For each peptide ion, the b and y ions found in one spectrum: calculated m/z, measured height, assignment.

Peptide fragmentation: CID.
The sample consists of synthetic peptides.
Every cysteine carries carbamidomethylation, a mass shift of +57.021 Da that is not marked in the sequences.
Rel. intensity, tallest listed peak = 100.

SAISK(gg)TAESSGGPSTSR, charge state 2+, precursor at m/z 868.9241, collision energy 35
- mz=262.151 ab=5 annotation=y2
- mz=272.160 ab=2 annotation=b3
- mz=359.193 ab=3 annotation=b4
- mz=363.199 ab=7 annotation=y3
- mz=450.231 ab=2 annotation=y4
- mz=538.765 ab=1 annotation=b10++
- mz=547.283 ab=35 annotation=y5
- mz=595.786 ab=1 annotation=b12++
- mz=601.330 ab=17 annotation=b5
- mz=604.305 ab=35 annotation=y6
- mz=644.312 ab=1 annotation=b13++
- mz=661.326 ab=61 annotation=y7
- mz=689.831 ab=17 annotation=y13++
- mz=702.378 ab=16 annotation=b6
- mz=733.348 ab=69 annotation=y14++
- mz=738.352 ab=2 annotation=b15++
- mz=748.358 ab=59 annotation=y8
- mz=773.415 ab=18 annotation=b7
- mz=789.890 ab=35 annotation=y15++
- mz=825.408 ab=3 annotation=y16++
- mz=835.390 ab=100 annotation=y9
- mz=902.458 ab=27 annotation=b8
- mz=964.433 ab=58 annotation=y10
- mz=989.490 ab=18 annotation=b9
- mz=1035.470 ab=72 annotation=y11
- mz=1076.522 ab=20 annotation=b10
- mz=1133.543 ab=13 annotation=b11
- mz=1136.518 ab=98 annotation=y12
- mz=1190.565 ab=16 annotation=b12
- mz=1374.650 ab=5 annotation=b14
- mz=1378.656 ab=8 annotation=y13
- mz=1465.688 ab=11 annotation=y14
- mz=1475.697 ab=9 annotation=b15
- mz=1562.729 ab=5 annotation=b16

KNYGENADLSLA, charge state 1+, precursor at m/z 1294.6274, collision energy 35
- mz=406.208 ab=1 annotation=b3
- mz=463.230 ab=1 annotation=b4
- mz=589.319 ab=1 annotation=y6
- mz=592.273 ab=8 annotation=b5
- mz=706.315 ab=6 annotation=b6
- mz=777.353 ab=12 annotation=b7
- mz=832.405 ab=3 annotation=y8
- mz=889.426 ab=2 annotation=y9
- mz=892.380 ab=64 annotation=b8
- mz=1005.464 ab=47 annotation=b9
- mz=1052.490 ab=8 annotation=y10
- mz=1092.496 ab=36 annotation=b10
- mz=1166.532 ab=8 annotation=y11
- mz=1205.580 ab=100 annotation=b11

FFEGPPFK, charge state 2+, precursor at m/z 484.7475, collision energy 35
- mz=294.181 ab=4 annotation=y2
- mz=295.144 ab=52 annotation=b2
- mz=391.234 ab=3 annotation=y3
- mz=424.187 ab=16 annotation=b3
- mz=545.308 ab=36 annotation=y5
- mz=674.351 ab=100 annotation=y6
- mz=675.314 ab=46 annotation=b6
- mz=821.419 ab=7 annotation=y7
- mz=822.382 ab=7 annotation=b7

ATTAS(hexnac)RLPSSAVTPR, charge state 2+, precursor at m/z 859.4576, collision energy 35
- mz=272.172 ab=9 annotation=y2
- mz=274.140 ab=2 annotation=b3
- mz=345.177 ab=5 annotation=b4
- mz=373.219 ab=7 annotation=y3
- mz=464.267 ab=2 annotation=y9++
- mz=472.288 ab=6 annotation=y4
- mz=542.317 ab=9 annotation=y10++
- mz=543.325 ab=7 annotation=y5
- mz=588.299 ab=90 annotation=b10++
- mz=623.817 ab=4 annotation=b11++
- mz=630.357 ab=6 annotation=y6
- mz=635.288 ab=3 annotation=b5
- mz=673.352 ab=26 annotation=b12++
- mz=687.373 ab=21 annotation=y11++
- mz=717.389 ab=11 annotation=y7
- mz=722.891 ab=15 annotation=y12++
- mz=723.875 ab=4 annotation=b13++
- mz=772.402 ab=6 annotation=b14++
- mz=773.415 ab=14 annotation=y13++
- mz=791.389 ab=6 annotation=b6
- mz=814.442 ab=100 annotation=y8
- mz=823.939 ab=8 annotation=y14++
- mz=927.526 ab=46 annotation=y9
- mz=1083.627 ab=2 annotation=y10
- mz=1345.696 ab=2 annotation=b12
- mz=1373.738 ab=1 annotation=y11
- mz=1446.743 ab=25 annotation=b13
- mz=1543.796 ab=4 annotation=b14

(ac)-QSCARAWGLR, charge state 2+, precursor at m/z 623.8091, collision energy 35
- mz=175.119 ab=4 annotation=y1
- mz=258.108 ab=4 annotation=b2
- mz=288.203 ab=5 annotation=y2
- mz=345.224 ab=29 annotation=y3
- mz=358.661 ab=1 annotation=b6++
- mz=379.725 ab=7 annotation=y6++
- mz=415.243 ab=15 annotation=y7++
- mz=418.139 ab=2 annotation=b3
- mz=451.701 ab=1 annotation=b7++
- mz=480.211 ab=5 annotation=b8++
- mz=489.176 ab=2 annotation=b4
- mz=495.259 ab=11 annotation=y8++
- mz=531.304 ab=44 annotation=y4
- mz=536.753 ab=2 annotation=b9++
- mz=538.775 ab=26 annotation=y9++
- mz=602.341 ab=100 annotation=y5
- mz=645.277 ab=28 annotation=b5
- mz=716.314 ab=20 annotation=b6
- mz=758.442 ab=1 annotation=y6
- mz=829.479 ab=3 annotation=y7
- mz=902.394 ab=38 annotation=b7
- mz=959.415 ab=36 annotation=b8
- mz=1072.499 ab=77 annotation=b9
- mz=1076.542 ab=2 annotation=y9

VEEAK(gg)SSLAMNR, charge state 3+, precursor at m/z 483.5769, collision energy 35
- mz=175.119 ab=4 annotation=y1
- mz=210.605 ab=1 annotation=y3++
- mz=229.118 ab=40 annotation=b2
- mz=246.123 ab=6 annotation=y4++
- mz=289.162 ab=14 annotation=y2
- mz=302.665 ab=10 annotation=y5++
- mz=336.172 ab=4 annotation=b5++
- mz=346.181 ab=4 annotation=y6++
- mz=358.161 ab=12 annotation=b3
- mz=379.688 ab=4 annotation=b6++
- mz=389.697 ab=7 annotation=y7++
- mz=420.202 ab=70 annotation=y3
- mz=423.204 ab=12 annotation=b7++
- mz=429.198 ab=13 annotation=b4
- mz=491.239 ab=100 annotation=y4
- mz=510.766 ab=16 annotation=y8++
- mz=515.264 ab=18 annotation=b9++
- mz=546.285 ab=23 annotation=y9++
- mz=580.784 ab=6 annotation=b10++
- mz=604.324 ab=34 annotation=y5
- mz=610.806 ab=83 annotation=y10++
- mz=637.806 ab=2 annotation=b11++
- mz=671.336 ab=13 annotation=b5
- mz=675.328 ab=17 annotation=y11++
- mz=691.356 ab=8 annotation=y6
- mz=758.368 ab=4 annotation=b6
- mz=778.388 ab=8 annotation=y7
- mz=845.400 ab=6 annotation=b7
- mz=958.484 ab=3 annotation=b8